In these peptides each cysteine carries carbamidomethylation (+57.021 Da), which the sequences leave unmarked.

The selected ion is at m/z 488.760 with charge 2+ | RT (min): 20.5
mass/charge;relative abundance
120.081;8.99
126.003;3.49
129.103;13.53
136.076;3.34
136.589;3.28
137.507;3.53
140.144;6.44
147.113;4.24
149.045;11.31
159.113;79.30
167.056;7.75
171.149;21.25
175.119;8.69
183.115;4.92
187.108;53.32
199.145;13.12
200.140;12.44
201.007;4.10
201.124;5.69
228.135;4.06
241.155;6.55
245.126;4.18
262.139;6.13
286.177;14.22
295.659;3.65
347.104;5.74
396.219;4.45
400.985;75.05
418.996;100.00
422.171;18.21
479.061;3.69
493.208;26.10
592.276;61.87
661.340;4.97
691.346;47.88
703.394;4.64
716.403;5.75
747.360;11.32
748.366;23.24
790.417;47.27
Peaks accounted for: y1+ +K 147.11; y2+ +D 262.14; y3+ +C 422.17; y4+ +A 493.21; y5+ +V 592.28; y6+ +V 691.35; y7+ +V 790.42; b2+ +SV 187.11; b3+ +V 286.18; y1-H2O+ 129.10; a2+ 159.11; int VV-CO 171.15; int VV 199.15; int ACD 347.10
Possible sequences:
1. SVVVVACDK (confidence 0.99)
PTMs: only the fixed ones | Monoisotopic mass: 975.5059 Da | Explained intensity: 55% | Bonds covered: 7 of 8 | Neutral mass: 975.505 Da | Specificity: one end was not made by the enzyme | Stretches of unproven order: S1-V2

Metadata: Proteins were digested with trypsin. MS2 spectra: HCD, acquired on LTQ Orbitrap Elite.